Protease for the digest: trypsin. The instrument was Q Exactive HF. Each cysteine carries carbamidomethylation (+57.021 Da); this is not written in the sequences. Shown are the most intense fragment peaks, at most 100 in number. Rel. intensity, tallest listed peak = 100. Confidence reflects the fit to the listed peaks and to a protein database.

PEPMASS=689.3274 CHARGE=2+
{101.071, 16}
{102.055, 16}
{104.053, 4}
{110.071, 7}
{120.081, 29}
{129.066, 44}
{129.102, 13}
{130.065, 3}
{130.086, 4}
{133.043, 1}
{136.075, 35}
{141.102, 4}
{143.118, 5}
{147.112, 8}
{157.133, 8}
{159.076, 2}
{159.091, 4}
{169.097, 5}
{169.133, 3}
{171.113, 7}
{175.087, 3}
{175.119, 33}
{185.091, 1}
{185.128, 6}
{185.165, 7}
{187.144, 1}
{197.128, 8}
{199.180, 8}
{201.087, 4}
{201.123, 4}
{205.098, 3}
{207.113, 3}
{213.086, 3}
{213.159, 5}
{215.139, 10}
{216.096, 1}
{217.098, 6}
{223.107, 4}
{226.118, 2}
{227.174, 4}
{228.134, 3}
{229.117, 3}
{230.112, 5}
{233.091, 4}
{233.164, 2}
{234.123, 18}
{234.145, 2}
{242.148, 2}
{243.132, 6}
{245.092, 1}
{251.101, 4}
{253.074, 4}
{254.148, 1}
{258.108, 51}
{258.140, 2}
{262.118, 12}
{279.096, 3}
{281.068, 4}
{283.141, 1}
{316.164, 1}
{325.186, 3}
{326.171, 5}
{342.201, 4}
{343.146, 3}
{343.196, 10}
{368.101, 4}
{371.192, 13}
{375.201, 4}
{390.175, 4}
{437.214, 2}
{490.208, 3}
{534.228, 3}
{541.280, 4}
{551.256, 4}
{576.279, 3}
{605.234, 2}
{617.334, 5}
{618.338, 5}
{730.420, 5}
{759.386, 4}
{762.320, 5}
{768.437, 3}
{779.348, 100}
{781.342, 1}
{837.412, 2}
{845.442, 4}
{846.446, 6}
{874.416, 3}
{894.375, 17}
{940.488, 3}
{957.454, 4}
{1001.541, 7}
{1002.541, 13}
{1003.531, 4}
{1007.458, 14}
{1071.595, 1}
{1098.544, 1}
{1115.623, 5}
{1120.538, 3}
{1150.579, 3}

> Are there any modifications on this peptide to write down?
The answer is no.

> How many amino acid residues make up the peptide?
12 residues.

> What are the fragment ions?
y1 175.12
y3 437.21
y4 551.26
y6 779.35
y6 2+ 390.18
y7 894.38
y8 1007.46
y9 1120.54
b2 129.07
b3 258.11
b4 371.19
y4-NH3 534.23
y6-NH3 762.32
a2 101.07
a3 230.11
a4 343.20
internal-DP-CO 185.09
internal-II-CO 199.18
internal-AE 201.09
internal-ID-CO 201.12
internal-DP 213.09
internal-EI-CO 215.14
internal-II 227.17
internal-ID 229.12
internal-NF-CO 234.12
internal-EI 243.13
internal-NF 262.12
internal-IDP 326.17
internal-IID 342.20
internal-PMNF 490.21
internal-PMNFD 605.23
E immonium 102.06
M immonium 104.05
F immonium 120.08

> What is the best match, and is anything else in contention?
* GAEIIDPMNFDR	0.99